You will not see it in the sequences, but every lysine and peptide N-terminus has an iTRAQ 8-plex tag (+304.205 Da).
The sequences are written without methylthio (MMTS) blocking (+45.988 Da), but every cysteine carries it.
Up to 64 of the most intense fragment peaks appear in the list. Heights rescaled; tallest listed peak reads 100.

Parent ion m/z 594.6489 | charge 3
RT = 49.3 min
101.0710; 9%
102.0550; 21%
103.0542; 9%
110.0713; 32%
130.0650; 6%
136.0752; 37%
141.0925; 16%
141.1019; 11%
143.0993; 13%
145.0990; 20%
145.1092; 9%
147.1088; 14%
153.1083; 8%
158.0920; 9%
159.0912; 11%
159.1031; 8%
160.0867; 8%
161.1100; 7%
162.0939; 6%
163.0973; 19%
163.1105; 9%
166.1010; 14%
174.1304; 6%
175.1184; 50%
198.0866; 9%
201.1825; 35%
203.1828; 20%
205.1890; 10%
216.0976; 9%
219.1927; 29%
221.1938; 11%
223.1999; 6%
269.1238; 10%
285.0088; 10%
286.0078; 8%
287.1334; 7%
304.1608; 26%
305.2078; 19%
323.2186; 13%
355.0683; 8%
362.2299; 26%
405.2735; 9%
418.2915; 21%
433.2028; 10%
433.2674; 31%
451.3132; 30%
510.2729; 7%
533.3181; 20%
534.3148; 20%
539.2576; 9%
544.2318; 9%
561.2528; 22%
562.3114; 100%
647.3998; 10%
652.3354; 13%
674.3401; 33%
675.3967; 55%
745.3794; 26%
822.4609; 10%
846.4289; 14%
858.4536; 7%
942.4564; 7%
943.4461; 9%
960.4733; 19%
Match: GAELFNTAIQEER - 0.99
PTMs: only the fixed ones | Elemental formula: C70[13C]7H124N21[15N]O26 | Calculated monoisotopic mass: 1780.9262 Da | Observed mass: 1780.925 Da | Order not shown by the fragments: none
Explained peaks: Imm-Q (101.0710), Imm-E (102.0550), y1-NH3 (158.0920), y1 (175.1184), internal NT-H2O (198.0866), internal NT (216.0976), y2-NH3 (287.1334), y2 (304.1608), b1 (362.2299), a2 (405.2735), y3 (433.2028), b2 (433.2674), a3 (534.3148), y4-NH3 (544.2318), y4 (561.2528), b3 (562.3114), a4 (647.3998), y5 (674.3401), b4 (675.3967), y6 (745.3794), b5 (822.4609), y7 (846.4289), y8-H2O (942.4564), y8-NH3 (943.4461), y8 (960.4733)

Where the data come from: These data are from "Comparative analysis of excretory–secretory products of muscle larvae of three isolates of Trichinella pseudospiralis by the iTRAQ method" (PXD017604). Organism of origin: Trichinella pseudospiralis. Excretory-secretory products of muscle larvae from three geographic isolates of Trichinella pseudospiralis (Russia, USA, Australia) were compared by iTRAQ-based quantitative proteomics. Each isolate was labelled with two iTRAQ channels, and all six were pooled, so every run holds all isolates. Conditions of this sample: material: excretory-secretory products of muscle larvae; time: muscle larva stage; isolates mixed: USA, Australia, Russia (2 channels each). Proteins were subjected to digestion with trypsin. Spectrometer: Q Exactive.